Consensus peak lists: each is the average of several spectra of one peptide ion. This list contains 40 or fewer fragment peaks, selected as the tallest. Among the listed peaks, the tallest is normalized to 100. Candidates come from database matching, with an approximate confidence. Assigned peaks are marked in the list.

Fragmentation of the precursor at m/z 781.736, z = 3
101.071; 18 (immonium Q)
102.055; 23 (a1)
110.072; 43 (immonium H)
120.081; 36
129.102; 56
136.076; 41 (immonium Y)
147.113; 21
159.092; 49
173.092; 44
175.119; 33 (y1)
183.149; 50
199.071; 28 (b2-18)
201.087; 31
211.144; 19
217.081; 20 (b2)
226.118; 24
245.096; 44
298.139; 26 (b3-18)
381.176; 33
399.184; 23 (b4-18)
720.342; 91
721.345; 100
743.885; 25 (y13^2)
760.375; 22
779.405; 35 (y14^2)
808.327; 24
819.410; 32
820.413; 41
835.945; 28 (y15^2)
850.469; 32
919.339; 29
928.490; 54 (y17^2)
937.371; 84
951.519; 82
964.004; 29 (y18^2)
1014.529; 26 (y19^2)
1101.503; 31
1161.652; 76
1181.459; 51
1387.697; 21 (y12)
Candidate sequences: {"ESVTAGQLAVENGHYVVETLAR": "90%"}
Modified residues: none; Chemical formula: C101H163N29O35

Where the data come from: Origin (species): Escherichia coli. These are HCD spectra.